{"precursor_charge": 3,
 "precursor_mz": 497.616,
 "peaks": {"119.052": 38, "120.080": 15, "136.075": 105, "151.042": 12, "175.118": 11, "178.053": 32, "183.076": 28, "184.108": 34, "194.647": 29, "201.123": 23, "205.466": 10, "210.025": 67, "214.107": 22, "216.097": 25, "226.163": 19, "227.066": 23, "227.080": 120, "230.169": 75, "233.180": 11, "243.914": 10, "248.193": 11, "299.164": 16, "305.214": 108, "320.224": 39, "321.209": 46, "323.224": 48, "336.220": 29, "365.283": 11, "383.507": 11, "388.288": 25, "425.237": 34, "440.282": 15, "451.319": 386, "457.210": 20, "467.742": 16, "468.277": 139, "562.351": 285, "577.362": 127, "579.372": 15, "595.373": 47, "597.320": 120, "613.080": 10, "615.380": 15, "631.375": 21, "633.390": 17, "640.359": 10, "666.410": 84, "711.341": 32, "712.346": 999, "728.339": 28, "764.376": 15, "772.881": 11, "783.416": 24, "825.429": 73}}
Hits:
1. (+304.21)-YEDLNTK(+304.21) (0.80)
2. another sequence or form (0.20)
Measured neutral mass: 1489.826 Da
Annotated peaks:
136.075  imm Y
216.097  internal NT
226.163  y1^2+
305.214  tag ion
440.282  a1
451.319  y1
468.277  b1
597.320  b2
666.410  y3
712.346  b3
825.429  b4

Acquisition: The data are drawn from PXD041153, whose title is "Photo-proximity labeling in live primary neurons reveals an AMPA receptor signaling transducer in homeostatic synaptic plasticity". Sample source (organism): Rattus norvegicus. Antibody-directed photo-proximity biotinylation in live neurons, streptavidin enrichment, digestion, TMT labelling and fractionation; nanoLC C18 120 min gradient on Orbitrap Exploris 480 with FAIMS (-50/-57/-64 V), positive DDA, HCD. Conditions of this sample: material: primary neurons. Protein cleavage by trypsin. Tandem mass spectra were obtained on Orbitrap Exploris 480. Fragments with a clear isotope pattern were recalculated as singly charged ions.